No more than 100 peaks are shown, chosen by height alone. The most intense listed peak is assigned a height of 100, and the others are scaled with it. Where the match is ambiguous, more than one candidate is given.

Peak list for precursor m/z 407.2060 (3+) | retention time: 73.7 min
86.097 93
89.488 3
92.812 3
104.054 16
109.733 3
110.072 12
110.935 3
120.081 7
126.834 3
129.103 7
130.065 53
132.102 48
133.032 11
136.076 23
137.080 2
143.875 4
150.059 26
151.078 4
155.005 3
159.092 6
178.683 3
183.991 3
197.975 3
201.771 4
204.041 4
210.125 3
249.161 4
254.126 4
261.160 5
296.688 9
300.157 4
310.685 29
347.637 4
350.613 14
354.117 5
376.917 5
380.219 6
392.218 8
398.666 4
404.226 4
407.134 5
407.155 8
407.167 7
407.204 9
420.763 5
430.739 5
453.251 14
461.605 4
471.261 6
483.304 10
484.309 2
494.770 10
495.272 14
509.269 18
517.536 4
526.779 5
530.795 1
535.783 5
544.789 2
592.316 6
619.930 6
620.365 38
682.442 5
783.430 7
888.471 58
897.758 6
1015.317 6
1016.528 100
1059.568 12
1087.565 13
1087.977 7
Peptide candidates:
1. NRVLHYWTM (0.95)
Mods: none
Formula: C56H82N16O13S
Calculated monoisotopic mass: 1218.5968 Da
Precursor mass error: -0.5 ppm
Intensity explained: 36%
Bond coverage: 4 of 8
Source protein: Triple functional domain protein (TRIO, O75962)
Neutral mass: 1218.596 Da
Stretches of unproven order: N1-L4, W7-T8
What each peak is:
- imm. L/I, 86.097
- b5, 620.365
- b5 2+, 310.685
- y1, 150.059
- imm. Y, 136.076
- imm. M, 104.054
- y8-H2O, 1087.565
- imm. H, 110.072
- b4, 483.304
- prec 3+, 407.204
- b6 2+, 392.218
- b6, 783.430
- imm. W, 159.092
- b8 2+, 535.783
- b8-H2O 2+, 526.779
- b2-NH3, 254.126
- b4 M+1, 484.309
- imm. Y M+1, 137.080

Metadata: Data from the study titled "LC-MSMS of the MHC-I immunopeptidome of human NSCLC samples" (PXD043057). The sample was taken from Homo sapiens. Recorded for this sample: material: lung tumor tissue; clinical group: non-small cell lung carcinoma; extract: MHC class I immunoprecipitation (W6/32), eluted peptides. No protease was added before measurement. Spectra from orbitrap.